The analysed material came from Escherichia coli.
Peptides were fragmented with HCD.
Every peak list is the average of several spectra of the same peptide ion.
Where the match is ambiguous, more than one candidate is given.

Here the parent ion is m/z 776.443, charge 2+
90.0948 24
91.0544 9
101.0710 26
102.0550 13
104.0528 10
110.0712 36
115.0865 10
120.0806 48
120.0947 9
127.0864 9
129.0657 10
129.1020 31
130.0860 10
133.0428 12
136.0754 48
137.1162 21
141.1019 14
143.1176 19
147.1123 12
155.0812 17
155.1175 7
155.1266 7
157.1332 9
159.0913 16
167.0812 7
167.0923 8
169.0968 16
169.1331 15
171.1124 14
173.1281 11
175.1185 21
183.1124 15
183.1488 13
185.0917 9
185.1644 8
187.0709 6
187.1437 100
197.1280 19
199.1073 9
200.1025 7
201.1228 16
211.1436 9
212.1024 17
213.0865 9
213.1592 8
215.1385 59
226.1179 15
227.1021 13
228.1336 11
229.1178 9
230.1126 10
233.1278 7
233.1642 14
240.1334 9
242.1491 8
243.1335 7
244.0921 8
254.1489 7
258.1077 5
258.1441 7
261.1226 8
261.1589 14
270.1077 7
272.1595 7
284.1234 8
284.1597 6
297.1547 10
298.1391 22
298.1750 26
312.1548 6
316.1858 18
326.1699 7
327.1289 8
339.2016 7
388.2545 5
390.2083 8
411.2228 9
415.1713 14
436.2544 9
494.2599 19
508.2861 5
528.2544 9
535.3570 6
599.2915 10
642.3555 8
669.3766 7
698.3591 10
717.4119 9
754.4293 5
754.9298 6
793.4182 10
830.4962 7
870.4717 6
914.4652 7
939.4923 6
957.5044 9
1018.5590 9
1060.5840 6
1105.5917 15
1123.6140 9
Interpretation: TLTLSGMLAEAIR[+10.0083]R[+10.0083]
Estimated confidence: 90%
Modified residues: a heavy SILAC label on R13 and a heavy SILAC label on R14
Monoisotopic mass: 1550.8717 Da
Explained intensity: 22%
Bond coverage: 4 of 13
Protein: Ribose-phosphate pyrophosphokinase (prs, P0A717)
Protein positions: 289-302
Residues the ladder does not order: T1-L2, S5-E10, A11-R14
Assignments:
| m/z | ion |
|---|---|
| 535.3570 | y4 |
| 1123.6140 | y10 |
| 669.3766 | y12++ |
| 215.1385 | b2 |
| 316.1858 | b3 |
| 197.1280 | b2-H2O |
| 298.1750 | b3-H2O |
| 870.4717 | b9-H2O |
| 187.1437 | a2 |
| 240.1334 | internal-LSG-H2O |
| 258.1441 | internal-LSG |
| 102.0550 | imm E |
| 104.0528 | imm M |